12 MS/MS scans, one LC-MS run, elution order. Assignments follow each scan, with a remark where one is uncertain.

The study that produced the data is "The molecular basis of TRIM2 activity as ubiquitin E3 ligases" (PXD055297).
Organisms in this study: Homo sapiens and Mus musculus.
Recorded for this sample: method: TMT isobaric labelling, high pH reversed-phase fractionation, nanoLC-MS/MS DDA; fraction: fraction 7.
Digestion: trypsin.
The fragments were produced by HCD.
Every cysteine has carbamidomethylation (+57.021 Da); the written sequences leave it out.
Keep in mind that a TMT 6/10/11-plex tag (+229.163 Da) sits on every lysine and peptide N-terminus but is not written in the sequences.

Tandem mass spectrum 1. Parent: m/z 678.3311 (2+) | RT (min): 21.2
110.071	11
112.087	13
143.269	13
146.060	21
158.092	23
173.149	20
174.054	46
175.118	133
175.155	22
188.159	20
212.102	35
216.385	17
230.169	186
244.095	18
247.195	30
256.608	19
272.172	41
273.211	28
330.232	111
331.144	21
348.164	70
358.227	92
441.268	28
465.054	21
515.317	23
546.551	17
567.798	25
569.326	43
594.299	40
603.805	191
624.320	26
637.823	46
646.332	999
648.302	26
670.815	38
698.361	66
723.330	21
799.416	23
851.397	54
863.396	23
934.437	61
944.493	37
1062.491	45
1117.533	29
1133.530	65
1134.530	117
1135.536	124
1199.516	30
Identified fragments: precursor-CH4SO^2+ at 646.33; tag ion at 230.17; y1 at 175.12; a1 at 330.23; b1 at 358.23; y2-NH3 at 348.16; b4-CH4SO at 698.36; y7-CH4SO at 934.44; y6 at 851.40; b3-CH4SO at 569.33; y4 at 594.30; b5-CH4SO at 799.42; b5 at 863.40; y1-NH3 at 158.09; y5 at 723.33; immonium R-NH3 at 112.09
Peptide: QM(ox)QETQW(kyn)R, probability 0.90
Cleavages seen: 6 of 7 | Protein: Torsin-3A (Tor3a, Q9ER38) | Precursor neutral mass: 1354.648 Da

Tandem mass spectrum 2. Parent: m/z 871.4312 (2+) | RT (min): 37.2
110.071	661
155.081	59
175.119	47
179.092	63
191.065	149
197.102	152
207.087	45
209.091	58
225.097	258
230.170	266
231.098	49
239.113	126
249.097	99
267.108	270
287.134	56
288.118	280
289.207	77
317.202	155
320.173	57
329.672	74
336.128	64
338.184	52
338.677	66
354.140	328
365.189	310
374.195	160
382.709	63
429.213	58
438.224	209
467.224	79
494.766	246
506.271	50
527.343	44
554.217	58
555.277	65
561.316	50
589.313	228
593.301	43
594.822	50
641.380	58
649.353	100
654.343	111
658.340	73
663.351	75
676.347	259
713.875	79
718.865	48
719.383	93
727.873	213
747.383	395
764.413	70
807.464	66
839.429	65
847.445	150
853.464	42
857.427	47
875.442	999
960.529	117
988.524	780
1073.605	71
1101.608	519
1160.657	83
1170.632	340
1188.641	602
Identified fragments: b7 at 875.44; b8 at 988.52; immonium H at 110.07; b10 at 1188.64; b9 at 1101.61; b6 at 747.38; b10-H2O at 1170.63; internal-SHE at 354.14; y3 at 288.12; internal-HE at 267.11; tag ion at 230.17; b5 at 676.35; internal-SH at 225.10; b4 at 589.31; b12^2+ at 727.87; b1 at 317.20; internal-SH-CO at 197.10; a7 at 847.45; y2 at 191.07; internal-HE-CO at 239.11; a8 at 960.53; b11-H2O^2+ at 654.34; internal-HE-H2O at 249.10; a6 at 719.38; internal-LSHE at 467.22; a1 at 289.21; b11^2+ at 663.35; b5-H2O at 658.34; internal-SHE-H2O at 336.13; internal-PG at 155.08; y5 at 554.22; internal-LSH-H2O at 320.17; internal-QSA at 287.13; internal-LSH at 338.18; a4 at 561.32; b12-H2O^2+ at 718.87; b7-H2O at 857.43; internal-SH-H2O at 207.09
Peptide: SSGQSAQLLSHEPGD, probability 0.99
Cleavages seen: 11 of 14 | Precursor neutral mass: 1740.848 Da

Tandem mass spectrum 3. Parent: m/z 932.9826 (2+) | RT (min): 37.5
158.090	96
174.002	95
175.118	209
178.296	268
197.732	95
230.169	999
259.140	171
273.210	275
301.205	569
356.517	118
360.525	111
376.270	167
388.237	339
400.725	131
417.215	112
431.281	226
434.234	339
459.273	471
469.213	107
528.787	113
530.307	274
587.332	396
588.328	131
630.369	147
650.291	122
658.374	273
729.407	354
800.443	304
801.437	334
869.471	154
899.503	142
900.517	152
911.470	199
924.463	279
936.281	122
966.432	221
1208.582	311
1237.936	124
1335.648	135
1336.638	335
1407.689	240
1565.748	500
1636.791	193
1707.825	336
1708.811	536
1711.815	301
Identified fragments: tag ion at 230.17; b1 at 301.21; b3 at 459.27; b5 at 587.33; b7 at 729.41; b2 at 388.24; y4 at 434.23; b8 at 800.44; precursor-NH3^2+ at 924.46; a1 at 273.21; b4 at 530.31; b6 at 658.37; a3 at 431.28; y10 at 966.43; y1 at 175.12; y2-NH3 at 259.14; b9 at 899.50; y15 at 1335.65; y1-NH3 at 158.09
Peptide: ASAAGAAAVSSAASETGTR, probability 0.99
Cleavages seen: 11 of 18 | Protein: Scaffold attachment factor B1 (Safb, D3YXK2) | Precursor neutral mass: 1863.951 Da

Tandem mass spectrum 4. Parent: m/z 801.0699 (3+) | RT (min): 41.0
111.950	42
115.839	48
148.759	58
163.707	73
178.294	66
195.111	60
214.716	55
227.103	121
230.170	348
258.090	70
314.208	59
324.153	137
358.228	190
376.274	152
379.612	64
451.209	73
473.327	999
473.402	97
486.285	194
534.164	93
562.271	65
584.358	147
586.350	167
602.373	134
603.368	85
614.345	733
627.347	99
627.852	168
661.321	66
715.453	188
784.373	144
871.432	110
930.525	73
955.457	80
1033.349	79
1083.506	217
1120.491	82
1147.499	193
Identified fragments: y2 at 473.33; b3 at 614.35; tag ion at 230.17; b7-CH4SO at 1083.51; b2 at 486.29; b7 at 1147.50; b1 at 358.23; y4 at 715.45; y9^2+ M+1 at 627.85; a3 at 586.35; y1 at 376.27; y3-H2O at 584.36; internal-EPP at 324.15; y3 at 602.37; internal-EP at 227.10; b5 at 871.43; y9^2+ at 627.35; internal-PCM(ox)E at 534.16; internal-PC at 258.09; internal-PP at 195.11
Peptide: QQQPCM(ox)EPPESQLEPK picked at isotope +1, probability 0.98
Cleavages seen: 9 of 15 | Precursor neutral mass: 2400.188 Da (M+1 peak)

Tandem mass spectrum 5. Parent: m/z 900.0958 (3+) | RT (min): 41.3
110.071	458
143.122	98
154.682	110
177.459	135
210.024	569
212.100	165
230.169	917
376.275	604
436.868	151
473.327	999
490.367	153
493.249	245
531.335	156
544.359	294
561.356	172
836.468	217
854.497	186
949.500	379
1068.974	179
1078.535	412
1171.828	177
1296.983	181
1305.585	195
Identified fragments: tag ion at 230.17; y1 at 376.28; immonium H at 110.07; y8 at 1078.54; y7 at 949.50; b18^2+ at 1068.97; y3 at 561.36
Peptide: M(ox)VSSEGSTESEHLEGMEAGQK picked at isotope +1, probability 0.60; anything else, probability 0.40
Precursor neutral mass: 2697.266 Da (M+1 peak)

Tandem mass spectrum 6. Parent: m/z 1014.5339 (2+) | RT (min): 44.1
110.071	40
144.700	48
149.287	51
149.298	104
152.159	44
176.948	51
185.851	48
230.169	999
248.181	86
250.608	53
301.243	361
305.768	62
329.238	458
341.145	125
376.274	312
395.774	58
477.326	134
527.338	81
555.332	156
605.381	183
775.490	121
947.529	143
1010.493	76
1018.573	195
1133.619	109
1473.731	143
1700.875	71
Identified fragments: tag ion at 230.17; b1 at 329.24; a1 at 301.24; y1 at 376.27; y8 at 1018.57; y3 at 605.38; b3 at 555.33; y7 at 947.53; y12 at 1473.73; y2 at 477.33; internal-EPN at 341.15; y5 at 775.49; y9 at 1133.62; a3 at 527.34; b7 at 1010.49
Peptide: VPEPNEN(deam)AGDAVQTK, probability 0.75; VPEPN(deam)ENAGDAVQTK, probability 0.20
Protein: Pogo transposable element with ZNF domain (Pogz, Q8BZH4) | Precursor neutral mass: 2027.053 Da

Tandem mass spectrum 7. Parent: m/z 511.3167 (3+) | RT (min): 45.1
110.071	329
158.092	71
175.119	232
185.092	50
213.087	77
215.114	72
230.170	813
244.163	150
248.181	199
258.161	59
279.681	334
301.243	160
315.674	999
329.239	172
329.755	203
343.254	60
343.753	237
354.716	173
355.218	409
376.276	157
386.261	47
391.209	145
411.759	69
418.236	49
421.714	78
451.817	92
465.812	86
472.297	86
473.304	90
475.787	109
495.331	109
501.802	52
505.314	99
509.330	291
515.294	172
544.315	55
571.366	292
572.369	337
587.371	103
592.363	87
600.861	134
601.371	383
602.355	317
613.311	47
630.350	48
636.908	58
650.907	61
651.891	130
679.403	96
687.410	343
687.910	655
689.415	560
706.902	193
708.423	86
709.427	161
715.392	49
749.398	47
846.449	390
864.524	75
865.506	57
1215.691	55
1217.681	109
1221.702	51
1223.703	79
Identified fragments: tag ion at 230.17; internal-KPFS at 689.42; y8 at 846.45; b7^2+ at 601.37; y9^2+ at 602.36; b5^2+ at 509.33; b2^2+ at 343.75; y1 at 175.12; y5 at 515.29; b1 at 329.24; a1 at 301.24; precursor-H2O^3+ at 505.31; b7-H2O^2+ at 592.36; b4^2+ at 465.81; y2-NH3 at 215.11; y1-NH3 at 158.09; b8^2+ at 650.91; y7 at 749.40
Peptide: VKPFSPSVGR, probability 0.99
Cleavages seen: 8 of 9 | Precursor neutral mass: 1530.928 Da

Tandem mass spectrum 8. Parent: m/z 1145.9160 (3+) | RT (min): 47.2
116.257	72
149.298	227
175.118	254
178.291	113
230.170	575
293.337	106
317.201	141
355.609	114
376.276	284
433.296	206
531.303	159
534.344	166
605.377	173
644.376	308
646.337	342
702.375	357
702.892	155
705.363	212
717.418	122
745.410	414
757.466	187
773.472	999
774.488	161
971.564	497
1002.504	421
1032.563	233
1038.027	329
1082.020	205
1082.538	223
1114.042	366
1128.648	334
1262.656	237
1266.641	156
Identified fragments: y6 at 773.47; tag ion at 230.17; b15^2+ at 1002.50; b9^2+ at 702.38; b16^2+ at 1038.03; y1 at 376.28; y11 at 1262.66; y9 at 1032.56; b5 at 705.36; y2 at 433.30; y4 at 605.38; y3 at 534.34; b21^2+ at 1266.64; b1 at 317.20
Peptide: SEGTTPEKN(deam)AASQQDAVTEGAMPAATGK, probability 0.85; anything else, probability 0.15
Cleavages seen: 13 of 27 | Protein: Myb-binding protein 1A (Mybbp1a, Q7TPV4) | Precursor neutral mass: 3434.726 Da

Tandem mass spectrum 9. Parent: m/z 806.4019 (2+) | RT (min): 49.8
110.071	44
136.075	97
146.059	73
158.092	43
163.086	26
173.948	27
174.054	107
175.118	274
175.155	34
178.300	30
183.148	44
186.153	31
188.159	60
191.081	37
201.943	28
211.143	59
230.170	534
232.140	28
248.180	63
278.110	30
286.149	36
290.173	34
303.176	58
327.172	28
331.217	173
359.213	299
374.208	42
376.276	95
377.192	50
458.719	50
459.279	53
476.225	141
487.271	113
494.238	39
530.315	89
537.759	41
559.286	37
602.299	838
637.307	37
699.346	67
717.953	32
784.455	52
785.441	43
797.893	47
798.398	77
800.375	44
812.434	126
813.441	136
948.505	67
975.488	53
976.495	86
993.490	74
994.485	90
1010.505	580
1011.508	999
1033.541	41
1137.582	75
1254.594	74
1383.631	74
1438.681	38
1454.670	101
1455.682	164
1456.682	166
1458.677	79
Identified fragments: b3 at 602.30; y8 at 1010.51; tag ion at 230.17; b1 at 359.21; y1 at 175.12; a1 at 331.22; y3-NH3 at 476.23; b5 at 812.43; b2 at 487.27; immonium Y at 136.08; y8-NH3 M+1 at 994.49; precursor-NH3^2+ M+1 at 798.40; y8-NH3 at 993.49; b4 at 699.35; internal-PL at 211.14; y2 at 303.18; a2 at 459.28; b6 at 975.49; precursor-NH3^2+ at 797.89; y6 at 800.38; internal-PL-CO at 183.15; y1-NH3 at 158.09; internal-PLY at 374.21; y5 at 637.31; y2-NH3 at 286.15
Peptide: EQDPLYGSW(kyn)QR, probability 0.90
Cleavages seen: 8 of 10 | Protein: Major facilitator superfamily domain-containing protein 10 (Mfsd10, Q9D2V8) | Precursor neutral mass: 1610.789 Da

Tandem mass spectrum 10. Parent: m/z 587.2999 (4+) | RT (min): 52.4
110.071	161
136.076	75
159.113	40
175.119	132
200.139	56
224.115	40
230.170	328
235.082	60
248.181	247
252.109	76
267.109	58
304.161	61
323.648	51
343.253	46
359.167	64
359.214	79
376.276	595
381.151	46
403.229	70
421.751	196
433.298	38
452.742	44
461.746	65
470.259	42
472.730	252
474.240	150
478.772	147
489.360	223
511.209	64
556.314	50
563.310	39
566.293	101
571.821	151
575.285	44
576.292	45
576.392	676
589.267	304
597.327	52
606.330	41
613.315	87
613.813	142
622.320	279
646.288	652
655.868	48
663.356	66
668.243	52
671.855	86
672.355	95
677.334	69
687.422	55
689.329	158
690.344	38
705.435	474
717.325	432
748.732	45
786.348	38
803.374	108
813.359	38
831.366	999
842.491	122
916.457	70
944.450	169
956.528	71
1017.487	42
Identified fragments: b6 at 831.37; y3 at 576.39; b4 at 646.29; y1 at 376.28; y4 at 705.44; b5 at 717.33; tag ion at 230.17; b3 at 589.27; y2 at 489.36; y5^2+ at 421.75; b7 at 944.45; immonium H at 110.07; a5 at 689.33; y8^2+ at 571.82; b2 at 474.24; y6^2+ at 478.77; y5 at 842.49; a6 at 803.37; b1 at 359.21; internal-NH at 252.11; y6 at 956.53; a7 at 916.46; internal-HE at 267.11; y4-H2O at 687.42; internal-NHE at 381.15; y6-NH3^2+ at 470.26; internal-NH-CO at 224.12; y8-NH3^2+ at 563.31; b6-H2O at 813.36
Peptide: EDDGANIVCSVNHESLK picked at isotope +1, probability 0.99
Cleavages seen: 14 of 16 | Protein: Cell adhesion molecule 3 (Cadm3, Q99N28) | Precursor neutral mass: 2345.170 Da (M+1 peak)

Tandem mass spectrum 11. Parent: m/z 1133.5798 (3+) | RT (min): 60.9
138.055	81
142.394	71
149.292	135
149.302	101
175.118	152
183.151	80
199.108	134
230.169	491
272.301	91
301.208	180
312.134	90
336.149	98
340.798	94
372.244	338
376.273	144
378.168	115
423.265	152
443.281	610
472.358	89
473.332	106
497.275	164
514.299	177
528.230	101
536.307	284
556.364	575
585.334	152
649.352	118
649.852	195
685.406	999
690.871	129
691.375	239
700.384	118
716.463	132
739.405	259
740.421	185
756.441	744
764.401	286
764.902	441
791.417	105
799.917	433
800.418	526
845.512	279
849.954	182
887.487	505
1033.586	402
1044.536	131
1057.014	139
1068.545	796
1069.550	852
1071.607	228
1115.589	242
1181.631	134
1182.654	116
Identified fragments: y9 M+1 at 1069.55; y9 at 1068.55; b10^2+ M+1 at 800.42; tag ion at 230.17; b9^2+ M+1 at 764.90; b10^2+ at 799.92; b9^2+ at 764.40; b5^2+ at 536.31; b3 at 845.51; y6 at 739.41; b8-H2O^2+ M+1 at 691.38; b5 at 1071.61; b7^2+ M+1 at 649.85; y4 at 514.30; y4-NH3 at 497.28; y1 at 175.12; b3^2+ at 423.27; y10 at 1181.63; b2 at 716.46; b8-H2O^2+ at 690.87; b7^2+ at 649.35; internal-PETEA at 528.23
Peptide: KEEPEPETEAVSSSQEIPTMPQPIER picked at isotope +2, probability 0.90
Cleavages seen: 11 of 25 | Protein: Zinc finger MYND domain-containing protein 11 (Zmynd11, Q8R5C8) | Precursor neutral mass: 3397.718 Da (M+2 peak)

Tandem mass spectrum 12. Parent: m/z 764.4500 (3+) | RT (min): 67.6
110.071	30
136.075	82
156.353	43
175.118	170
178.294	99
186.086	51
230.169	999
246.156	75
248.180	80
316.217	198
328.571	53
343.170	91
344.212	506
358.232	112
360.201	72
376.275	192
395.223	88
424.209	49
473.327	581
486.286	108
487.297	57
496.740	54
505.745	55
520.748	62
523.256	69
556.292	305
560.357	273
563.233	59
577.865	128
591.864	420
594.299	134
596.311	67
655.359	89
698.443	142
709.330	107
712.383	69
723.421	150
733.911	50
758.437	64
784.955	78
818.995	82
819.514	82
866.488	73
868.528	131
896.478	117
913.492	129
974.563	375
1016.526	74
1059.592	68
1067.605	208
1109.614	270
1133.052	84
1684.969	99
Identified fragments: tag ion at 230.17; y2 at 473.33; b1 at 344.21; b7^2+ at 591.86; y13^2+ at 974.56; b3 at 556.29; y3 at 560.36; y7 at 1109.61; a1 at 316.22; y1 at 376.28; y4 at 723.42; y11^2+ at 868.53; y5 at 913.49; y5-NH3 at 896.48; b4 at 655.36; immonium Y at 136.08; y10^2+ at 819.00; b10^2+ at 784.96; b11^2+ at 866.49; b5 at 712.38; precursor-H2O^3+ at 758.44
Peptide: NPDVGLKPVW(kyn)YSPK, probability 0.90
Cleavages seen: 10 of 13 | Protein: Bifunctional glutamate/proline--tRNA ligase (Eprs1, Q8CGC7) | Precursor neutral mass: 2290.328 Da